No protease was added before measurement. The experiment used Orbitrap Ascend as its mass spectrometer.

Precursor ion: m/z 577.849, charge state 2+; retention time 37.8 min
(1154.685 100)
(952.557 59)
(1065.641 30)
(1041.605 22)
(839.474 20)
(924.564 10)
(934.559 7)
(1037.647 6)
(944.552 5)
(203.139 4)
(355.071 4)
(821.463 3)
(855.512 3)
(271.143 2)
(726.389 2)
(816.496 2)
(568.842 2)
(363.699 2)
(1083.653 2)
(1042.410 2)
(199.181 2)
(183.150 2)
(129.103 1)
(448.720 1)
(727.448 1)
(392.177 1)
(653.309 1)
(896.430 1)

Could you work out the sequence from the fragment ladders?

The precursor m/z of 577.849 at charge 2+ translates to a neutral mass of 1153.683 Da.

Beginning at water plus a proton (19.018), read the y ions from the C-terminus:
y2 203.139: +184.121 = maybe A + L/I; order not shown
y ion 816.496: +613.357 = an unassigned stretch
y ion 944.552: +128.056 = Q
y ion 1041.605: +97.053 = P
Intact peptide (MH+) less the final y ion: 113.09 = L/I

Starting from a proton (1.007), the b series reads from the N-terminus:
b ion 839.474: +838.467 = an unassigned stretch
b ion 952.557: +113.083 = L/I
b ion 1065.641: +113.084 = L/I
Subtracting water and the last b ion from MH+: 71.04 = A

Joining the ladders at b 839.474 and y 816.496: 500.27 = an unassigned stretch

These singly charged ions give only part of the sequence: LPQ(500.27 Da)LLA. I and L are not distinguished.

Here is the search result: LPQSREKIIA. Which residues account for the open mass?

500.27: SREK, 500.271 by calculation
The whole peptide comes to 1153.682 Da, against 1153.683 measured.

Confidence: near certain, 99%
Fragment matches: a2 = 183.15, y2 = 203.14, p-H2O++ = 568.84, int. PQSREK = 726.39, y7 = 816.50, b7-H2O = 821.46, b7 = 839.47, a8 = 924.56, y8 = 944.55, b8 = 952.56, a9 = 1037.65, y9 = 1041.61, b9 = 1065.64, p = 1154.69